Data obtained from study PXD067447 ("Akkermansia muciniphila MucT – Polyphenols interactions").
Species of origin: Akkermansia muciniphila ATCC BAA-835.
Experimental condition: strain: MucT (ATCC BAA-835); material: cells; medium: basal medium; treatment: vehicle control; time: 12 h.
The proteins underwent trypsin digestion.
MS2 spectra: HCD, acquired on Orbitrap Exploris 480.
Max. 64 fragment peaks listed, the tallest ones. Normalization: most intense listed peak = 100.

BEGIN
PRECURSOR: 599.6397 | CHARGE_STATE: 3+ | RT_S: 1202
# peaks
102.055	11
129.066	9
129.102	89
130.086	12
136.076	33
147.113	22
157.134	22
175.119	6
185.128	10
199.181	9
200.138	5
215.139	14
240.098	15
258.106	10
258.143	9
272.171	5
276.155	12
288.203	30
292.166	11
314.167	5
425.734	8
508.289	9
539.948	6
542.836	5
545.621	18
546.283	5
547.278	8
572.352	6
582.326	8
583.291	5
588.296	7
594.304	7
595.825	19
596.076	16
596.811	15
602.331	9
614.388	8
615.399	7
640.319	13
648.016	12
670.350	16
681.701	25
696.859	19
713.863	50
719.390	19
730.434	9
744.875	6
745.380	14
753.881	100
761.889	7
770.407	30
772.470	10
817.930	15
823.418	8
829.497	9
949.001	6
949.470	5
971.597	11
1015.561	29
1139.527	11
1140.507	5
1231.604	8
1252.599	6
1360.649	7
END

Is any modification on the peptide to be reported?
The answer is no.

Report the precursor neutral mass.
1795.897 Da, i.e. (m/z − 1.00728) × 3.

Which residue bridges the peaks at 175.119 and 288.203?
Spacing 113.084 -> leucine or isoleucine (L/I), residue mass 113.084.

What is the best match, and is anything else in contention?
1. EQISFVQDRPGHDLR, probability 99%

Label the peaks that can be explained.
- y1+ +R, 175.119
- y2+ +L, 288.203
- y7++, 425.734
- y9++ +QD, 547.278
- y10++ +V, 596.811
- y11++ +F, 670.350
- y12++ +S, 713.863
- y13++ +I, 770.407
- b2+ +EQ, 258.106
- y10-NH3++, 588.296
- y13-NH3++, 761.889
- b2-H2O+, 240.098
- a1+, 102.055

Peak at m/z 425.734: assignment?
m/z 425.734 is y7++: the last 7 residues (RPGHDLR), charge 2+.

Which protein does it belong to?
dTDP-glucose 4,6-dehydratase (Amuc_0209, B2UMA4), residues 281 to 295.

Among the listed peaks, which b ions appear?
b2.